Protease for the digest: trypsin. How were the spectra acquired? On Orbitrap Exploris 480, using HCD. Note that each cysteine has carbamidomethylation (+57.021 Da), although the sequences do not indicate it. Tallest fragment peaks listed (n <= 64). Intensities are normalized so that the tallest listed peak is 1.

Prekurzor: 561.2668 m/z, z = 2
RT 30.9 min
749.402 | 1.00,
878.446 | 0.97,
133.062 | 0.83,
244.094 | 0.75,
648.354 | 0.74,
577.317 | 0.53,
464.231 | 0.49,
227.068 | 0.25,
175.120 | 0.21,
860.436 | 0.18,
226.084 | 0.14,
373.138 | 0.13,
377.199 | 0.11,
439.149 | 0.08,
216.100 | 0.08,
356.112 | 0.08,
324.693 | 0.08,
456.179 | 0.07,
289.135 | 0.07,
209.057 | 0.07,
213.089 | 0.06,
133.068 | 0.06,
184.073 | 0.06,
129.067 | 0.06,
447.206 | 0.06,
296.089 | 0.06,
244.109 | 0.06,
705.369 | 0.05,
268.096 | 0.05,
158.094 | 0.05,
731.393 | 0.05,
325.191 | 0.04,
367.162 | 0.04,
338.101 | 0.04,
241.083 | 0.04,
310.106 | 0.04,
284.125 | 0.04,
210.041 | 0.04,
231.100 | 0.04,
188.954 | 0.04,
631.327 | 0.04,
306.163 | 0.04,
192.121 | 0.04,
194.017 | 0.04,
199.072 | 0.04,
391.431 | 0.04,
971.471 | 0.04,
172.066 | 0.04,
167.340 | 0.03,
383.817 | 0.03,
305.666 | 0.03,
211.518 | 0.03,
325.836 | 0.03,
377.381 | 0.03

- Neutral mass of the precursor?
  Multiplying (m/z − 1.00728) by 2 gives a neutral mass of 1120.519 Da.

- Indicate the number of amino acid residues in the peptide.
  Length: 10 residues.

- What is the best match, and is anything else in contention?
  DQETALSAMR
Chance of being right: 99%

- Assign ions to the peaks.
    158.094 y1-NH3
  175.120 y1
  213.089 internal-ET-H2O
  216.100 a2
  226.084 b2-H2O
  227.068 b2-NH3
  231.100 internal-ET
  244.094 b2
  289.135 y2-NH3
  306.163 y2
  356.112 b3-NH3
  373.138 b3
  377.199 y3
  447.206 y4-NH3
  456.179 b4-H2O
  464.231 y4
  577.317 y5
  631.327 y6-NH3
  648.354 y6
  731.393 y7-H2O
  749.402 y7
  860.436 y8-H2O
  878.446 y8